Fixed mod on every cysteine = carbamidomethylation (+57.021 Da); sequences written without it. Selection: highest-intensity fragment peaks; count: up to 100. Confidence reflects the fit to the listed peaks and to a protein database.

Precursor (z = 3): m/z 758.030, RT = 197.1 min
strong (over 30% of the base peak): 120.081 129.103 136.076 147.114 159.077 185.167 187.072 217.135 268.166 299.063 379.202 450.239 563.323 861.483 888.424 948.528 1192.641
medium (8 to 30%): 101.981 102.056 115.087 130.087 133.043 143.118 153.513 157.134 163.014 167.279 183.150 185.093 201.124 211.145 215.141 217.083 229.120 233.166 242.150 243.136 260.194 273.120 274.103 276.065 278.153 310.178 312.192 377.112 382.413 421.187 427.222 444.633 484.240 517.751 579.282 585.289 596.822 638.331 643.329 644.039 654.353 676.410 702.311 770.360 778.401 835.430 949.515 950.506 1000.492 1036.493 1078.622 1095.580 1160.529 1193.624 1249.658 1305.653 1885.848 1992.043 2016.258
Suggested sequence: GESPLTDCYGPFSGQLIATMK - near certain, 99%
Chemical formula: C99H154N24O33S2
Neutral mass: 2271.068 Da
Residues whose order the peaks leave open: G1-E2, P4-L5, D7-Y9, G14-Q15
Annotation: 948.528 y9, 120.081 Imm-F, 147.114 y1, 187.072 b2, 861.483 y8, 136.076 Imm-Y, 450.239 y4, 129.103 y1-H2O, 379.202 y3, 159.077 a2, 1192.641 y11, 563.323 y5, 1249.658 y12, 217.083 int ES, 676.410 y6, 1095.580 y10, 102.056 Imm-E, 133.043 Imm-C(cam), 242.150 int QL, 183.150 int PL-CO, 274.103 b3, 585.289 b6, 484.240 b5, 278.153 y2, 130.087 y1-NH3, 596.822 y11^2, 427.222 int ESPL, 276.065 int DC, 185.093 int SP, 273.120 int SGQ, 312.192 int PLT, 377.112 int TDC, 211.145 int PL, 215.141 int LT

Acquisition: This one is from Homo sapiens. Experimental condition: material: colorectal tissue, microdissected cells (FFPE); clinical group: adenoma. Digestion of the proteins employed trypsin. The experiment used HCD for fragmentation.